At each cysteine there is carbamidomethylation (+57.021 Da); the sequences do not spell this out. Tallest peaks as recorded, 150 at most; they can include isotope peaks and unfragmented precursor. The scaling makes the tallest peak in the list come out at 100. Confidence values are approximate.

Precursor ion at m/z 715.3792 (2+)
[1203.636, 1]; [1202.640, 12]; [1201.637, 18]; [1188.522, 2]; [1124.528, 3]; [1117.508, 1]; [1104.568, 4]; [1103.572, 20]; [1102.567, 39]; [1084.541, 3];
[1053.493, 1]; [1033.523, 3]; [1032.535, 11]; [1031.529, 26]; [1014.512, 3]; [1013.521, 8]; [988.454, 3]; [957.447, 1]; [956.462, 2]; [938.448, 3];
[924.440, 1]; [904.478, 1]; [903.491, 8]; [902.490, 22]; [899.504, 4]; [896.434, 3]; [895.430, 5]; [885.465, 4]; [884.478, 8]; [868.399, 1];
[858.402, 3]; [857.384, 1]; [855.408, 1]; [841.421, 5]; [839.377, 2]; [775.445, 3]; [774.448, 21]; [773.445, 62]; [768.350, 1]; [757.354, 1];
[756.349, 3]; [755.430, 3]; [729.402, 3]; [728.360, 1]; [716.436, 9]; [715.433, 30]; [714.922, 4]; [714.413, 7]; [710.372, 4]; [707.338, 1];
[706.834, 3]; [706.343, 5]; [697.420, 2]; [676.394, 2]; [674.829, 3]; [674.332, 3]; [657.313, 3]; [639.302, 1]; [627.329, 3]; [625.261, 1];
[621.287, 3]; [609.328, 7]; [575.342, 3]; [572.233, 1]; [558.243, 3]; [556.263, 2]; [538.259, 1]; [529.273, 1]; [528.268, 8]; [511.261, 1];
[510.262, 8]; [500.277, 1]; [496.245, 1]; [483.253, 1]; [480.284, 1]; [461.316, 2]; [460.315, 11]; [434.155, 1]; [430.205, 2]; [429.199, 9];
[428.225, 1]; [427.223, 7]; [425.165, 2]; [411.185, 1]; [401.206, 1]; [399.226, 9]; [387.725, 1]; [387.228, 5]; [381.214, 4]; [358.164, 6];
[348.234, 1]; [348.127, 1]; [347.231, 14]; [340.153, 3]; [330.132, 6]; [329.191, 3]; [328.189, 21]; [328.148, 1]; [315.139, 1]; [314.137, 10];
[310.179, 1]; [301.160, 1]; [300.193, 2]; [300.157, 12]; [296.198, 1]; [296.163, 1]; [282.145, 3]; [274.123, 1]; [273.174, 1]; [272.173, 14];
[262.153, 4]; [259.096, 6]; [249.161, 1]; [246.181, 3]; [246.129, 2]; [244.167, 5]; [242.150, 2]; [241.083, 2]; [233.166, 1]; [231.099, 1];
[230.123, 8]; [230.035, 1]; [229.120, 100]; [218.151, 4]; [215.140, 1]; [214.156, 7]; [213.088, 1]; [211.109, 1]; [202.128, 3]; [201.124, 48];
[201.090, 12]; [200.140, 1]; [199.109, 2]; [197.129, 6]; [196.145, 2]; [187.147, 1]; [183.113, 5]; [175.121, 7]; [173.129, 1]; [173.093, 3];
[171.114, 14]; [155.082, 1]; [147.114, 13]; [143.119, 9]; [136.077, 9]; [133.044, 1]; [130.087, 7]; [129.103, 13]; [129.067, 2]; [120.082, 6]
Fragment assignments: 147.114 (y1), 246.181 (y2), 347.231 (y3), 460.315 (y4), 575.342 (y5), 676.394 (y6), 773.445 (y7), 387.228 (y7^2), 902.490 (y8), 1031.529 (y9), 1102.567 (y10), 1201.637 (y11), 229.120 (b2), 328.189 (b3), 399.226 (b4), 528.268 (b5), 657.313 (b6), 855.408 (b8), 129.103 (y1-18), 130.087 (y1-17), 755.430 (y7-18), 884.478 (y8-18), 885.465 (y8-17), 1013.521 (y9-18), 1014.512 (y9-17), 211.109 (b2-18), 310.179 (b3-18), 381.214 (b4-18), 510.262 (b5-18), 639.302 (b6-18), 201.124 (a2), 300.193 (a3), 500.277 (a5), 143.119 (internal-VA-28), 171.114 (internal-VA), 173.093 (internal-AE-28), 187.147 (internal-IT-28), 197.129 (internal-IT-18), 199.109 (internal-PT), 201.090 (internal-AE), 215.140 (internal-IT), 231.099 (internal-EE-28), 241.083 (internal-EE-18), 259.096 (internal-EE), 282.145 (internal-EVA-18), 300.157 (internal-EVA), 314.137 (internal-PTD), 330.132 (internal-AEE), 427.223 (internal-PTDI), 429.199 (internal-EVAE), 202.128 (a2+i), 230.123 (b2+i), 301.160 (internal-EVA+i), 315.139 (internal-PTD+i), 329.191 (b3+i), 348.234 (y3+i), 428.225 (internal-PTDI+i), 430.205 (internal-EVAE+i), 461.316 (y4+i), 511.261 (b5-18+i), 529.273 (b5+i), 774.448 (y7+i), 775.445 (y7+2i), 903.491 (y8+i), 1032.535 (y9+i), 1103.572 (y10+i), 1104.568 (y10+2i), 1202.640 (y11+i), 1203.636 (y11+2i)
Call: VEVAEEPTDITVK
Confidence: 99%
Could also be: none found
PTMs: none
Elemental formula: C62H104N14O24
Calculated monoisotopic mass: 1428.7348 Da
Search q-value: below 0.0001
Stretches of unproven order: V1-E2

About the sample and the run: The analysed material came from Arabidopsis thaliana. Experimental condition: strain: Col-0; genotype: wild type; material: seedlings (cotyledons); treatment: lincomycin; time: 6 days after sowing; extract: soluble protein fraction. Proteins were digested with trypsin. Data acquired on Q Exactive.